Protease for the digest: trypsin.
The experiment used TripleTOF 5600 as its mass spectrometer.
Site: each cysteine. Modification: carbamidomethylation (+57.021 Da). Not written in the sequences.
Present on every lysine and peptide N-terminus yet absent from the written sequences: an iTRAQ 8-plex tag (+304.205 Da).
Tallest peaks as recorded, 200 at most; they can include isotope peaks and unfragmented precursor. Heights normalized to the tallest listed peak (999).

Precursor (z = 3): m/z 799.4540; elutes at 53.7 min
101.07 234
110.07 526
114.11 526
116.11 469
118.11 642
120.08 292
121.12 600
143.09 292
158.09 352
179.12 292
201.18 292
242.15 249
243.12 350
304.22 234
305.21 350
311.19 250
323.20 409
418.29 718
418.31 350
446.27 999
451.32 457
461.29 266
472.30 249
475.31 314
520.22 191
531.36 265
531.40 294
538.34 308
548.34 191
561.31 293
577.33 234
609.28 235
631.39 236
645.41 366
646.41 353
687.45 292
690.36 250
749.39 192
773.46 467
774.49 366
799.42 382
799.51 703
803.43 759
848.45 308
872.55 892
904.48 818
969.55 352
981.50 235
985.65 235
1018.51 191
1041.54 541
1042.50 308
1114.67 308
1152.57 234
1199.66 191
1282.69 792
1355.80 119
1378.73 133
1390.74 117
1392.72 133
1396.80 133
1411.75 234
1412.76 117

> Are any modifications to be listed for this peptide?
No modification to report.

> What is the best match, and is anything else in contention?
{"LINQVLELQHTLEDLSAR": 0.99}

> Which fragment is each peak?
imm. H (110.07) | reporter ion (114.11) | reporter ion (116.11) | reporter ion (118.11) | whole tag (305.21) | b1 (418.29) | y4 (446.27) | y5 (561.31) | b3 (645.41) | y7 (803.43) | b5 (872.55) | y8 (904.48) | y17-NH3^2 (981.50) | b6 (985.65) | y9 (1041.54) | b7 (1114.67) | y10-NH3 (1152.57) | y11 (1282.69) | b9 (1355.80)